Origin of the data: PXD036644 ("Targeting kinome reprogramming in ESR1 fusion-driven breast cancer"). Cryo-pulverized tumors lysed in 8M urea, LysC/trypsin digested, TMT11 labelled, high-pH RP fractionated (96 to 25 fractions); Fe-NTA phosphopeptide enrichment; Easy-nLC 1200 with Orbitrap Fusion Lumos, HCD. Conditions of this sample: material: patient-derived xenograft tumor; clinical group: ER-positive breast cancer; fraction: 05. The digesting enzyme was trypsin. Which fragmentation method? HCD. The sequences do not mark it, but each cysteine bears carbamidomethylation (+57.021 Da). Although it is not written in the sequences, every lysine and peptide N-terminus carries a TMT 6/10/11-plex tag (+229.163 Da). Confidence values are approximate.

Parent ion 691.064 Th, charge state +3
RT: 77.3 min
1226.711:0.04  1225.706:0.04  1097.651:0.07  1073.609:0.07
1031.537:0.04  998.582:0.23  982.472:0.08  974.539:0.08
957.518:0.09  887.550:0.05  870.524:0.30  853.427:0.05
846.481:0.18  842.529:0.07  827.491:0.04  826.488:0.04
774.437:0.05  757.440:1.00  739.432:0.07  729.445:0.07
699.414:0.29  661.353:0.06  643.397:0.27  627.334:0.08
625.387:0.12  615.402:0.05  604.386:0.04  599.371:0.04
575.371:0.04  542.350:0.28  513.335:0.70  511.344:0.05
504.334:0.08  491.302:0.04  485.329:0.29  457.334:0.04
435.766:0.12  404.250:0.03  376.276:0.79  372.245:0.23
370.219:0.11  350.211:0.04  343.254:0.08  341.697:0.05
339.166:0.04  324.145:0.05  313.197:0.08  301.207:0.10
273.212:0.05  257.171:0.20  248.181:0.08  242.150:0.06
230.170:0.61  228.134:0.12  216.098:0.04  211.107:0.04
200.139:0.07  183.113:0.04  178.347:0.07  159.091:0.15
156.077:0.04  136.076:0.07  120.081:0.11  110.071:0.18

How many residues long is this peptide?
Peptide length = 14 residues.

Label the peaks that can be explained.
376.28,y1
513.34,y2
257.17,y2 2+
699.41,y3
350.21,y3 2+
846.48,y4
974.54,y5
1073.61,y6
301.21,b1
372.25,b2
485.33,b3
542.35,b4
643.40,b5
757.44,b6
870.52,b7
998.58,b8
1097.65,b9
1225.71,b10
341.70,y3-NH3 2+
957.52,y5-NH3
625.39,b5-H2O
739.43,b6-H2O
273.21,a1
457.33,a3
615.40,a5
729.45,a6
842.53,a7
200.14,int(NL-CO)
216.10,int(TN)
228.13,int(NL)
242.15,int(LQ)
324.15,int(WH)
110.07,H immonium
120.08,F immonium
159.09,W immonium
230.17,whole tag
1226.71,b10 13C

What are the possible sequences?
{"AALGTNLQVQFWHK": "99%"}

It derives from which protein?
Deoxyribonuclease-2-alpha (DNASE2, O00115, Homo sapiens), residues 245 to 258.

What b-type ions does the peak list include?
b1, b2, b3, b4, b5, b6, b7, b8, b9 and b10.

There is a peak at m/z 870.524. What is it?
m/z 870.524 corresponds to b7, i.e. the first 7 residues (AALGTNL), charge 1+.

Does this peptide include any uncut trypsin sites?
Missed cleavages: none.